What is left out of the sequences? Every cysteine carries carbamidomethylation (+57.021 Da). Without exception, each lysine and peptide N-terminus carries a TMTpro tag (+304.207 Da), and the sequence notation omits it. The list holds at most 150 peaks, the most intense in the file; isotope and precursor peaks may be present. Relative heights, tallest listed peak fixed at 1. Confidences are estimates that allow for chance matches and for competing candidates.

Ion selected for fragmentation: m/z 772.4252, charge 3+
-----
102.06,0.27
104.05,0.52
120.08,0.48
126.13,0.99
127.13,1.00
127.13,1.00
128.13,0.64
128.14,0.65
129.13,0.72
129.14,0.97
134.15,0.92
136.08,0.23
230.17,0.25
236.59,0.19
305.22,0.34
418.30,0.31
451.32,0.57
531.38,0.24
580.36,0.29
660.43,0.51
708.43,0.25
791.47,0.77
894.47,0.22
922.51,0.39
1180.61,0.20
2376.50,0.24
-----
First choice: LLEMMEEVQSLQEK [confident, 99%]
Modifications: only the fixed ones
Formula: C88[13C]14H173N19[15N]4O32S2
Calculated monoisotopic mass: 2314.2410 Da
Precursor mass error: +5.5 ppm
Explained intensity: 88%
Bonds covered: 9 of 13
Neutral mass: 2314.254 Da
Residues the ladder does not order: V8-L11
Peaks accounted for: 451.32 y1 +K; 580.36 y2 +E; 708.43 y3 +Q; 418.30 b1 +L; 531.38 b2 +L; 660.43 b3 +E; 791.47 b4 +M; 922.51 b5 +M; 1180.61 b7 +EE; 102.06 Imm-E; 104.05 Imm-M; 305.22 whole tag; 126.13 tag reporter; 127.13 tag reporter; 127.13 tag reporter; 128.13 tag reporter; 128.14 tag reporter; 129.13 tag reporter; 129.14 tag reporter; 134.15 tag reporter

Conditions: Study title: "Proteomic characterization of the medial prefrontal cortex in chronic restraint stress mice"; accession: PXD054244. Species of origin: Mus musculus. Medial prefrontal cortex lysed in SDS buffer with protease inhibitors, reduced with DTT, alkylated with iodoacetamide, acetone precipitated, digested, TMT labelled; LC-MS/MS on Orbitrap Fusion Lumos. The digest was prepared with trypsin. Mass spectrometer: Orbitrap Fusion Lumos.